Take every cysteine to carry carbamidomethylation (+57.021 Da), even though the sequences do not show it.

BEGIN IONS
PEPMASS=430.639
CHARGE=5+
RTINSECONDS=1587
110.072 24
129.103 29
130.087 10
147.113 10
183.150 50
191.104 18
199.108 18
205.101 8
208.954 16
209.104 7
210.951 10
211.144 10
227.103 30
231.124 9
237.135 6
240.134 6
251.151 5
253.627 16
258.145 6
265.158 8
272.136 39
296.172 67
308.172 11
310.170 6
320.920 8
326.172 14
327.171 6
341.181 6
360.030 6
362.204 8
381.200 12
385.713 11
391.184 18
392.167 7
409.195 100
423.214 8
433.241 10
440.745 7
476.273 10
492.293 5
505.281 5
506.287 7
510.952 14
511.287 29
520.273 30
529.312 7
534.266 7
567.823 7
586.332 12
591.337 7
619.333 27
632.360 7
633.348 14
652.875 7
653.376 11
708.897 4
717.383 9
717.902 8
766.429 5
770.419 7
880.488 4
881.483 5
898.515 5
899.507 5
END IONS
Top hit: RDHPLPEVAHVKHLSASQK
Est. probability: 0.99
Could also be: none
PTMs: none
Elemental formula: C94H153N31O27
Monoisotopic mass: 2148.1552 Da
Intensity explained: 67%
Source protein: Cytochrome c oxidase subunit 4 isoform 1, mitochondrial (COX4I1, P13073)
Location: 42-60
Peaks accounted for: imm(H) 110.07 | y1-H2O 129.10 | y1-NH3 130.09 | y1 147.11 | internal-PL-CO 183.15 | internal-PE-CO 199.11 | b3++ 205.10 | internal-AH 209.10 | internal-PL 211.14 | internal-PE 227.10 | internal-HV 237.14 | internal-HL 251.15 | b4++ 253.63 | y2-NH3 258.15 | b2 272.14 | internal-VAH 308.17 | b5++ 310.17 | internal-PEV 326.17 | y3 362.20 | a3 381.20 | y7++ 385.71 | b3-H2O 391.18 | b3-NH3 392.17 | b3 409.20 | b7++ 423.21 | y4 433.24 | y14+++ 510.95 | y5 520.27 | internal-PEVAH 534.27 | y10++ 567.82 | a5 591.34 | b5 619.33 | y12++ 652.88 | y12++ iso1 653.38 | y7 770.42 | y8-NH3 881.48 | y8 898.52

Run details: The analysed material came from Homo sapiens. The peptides come from proteins digested with trypsin. Fragmented using HCD.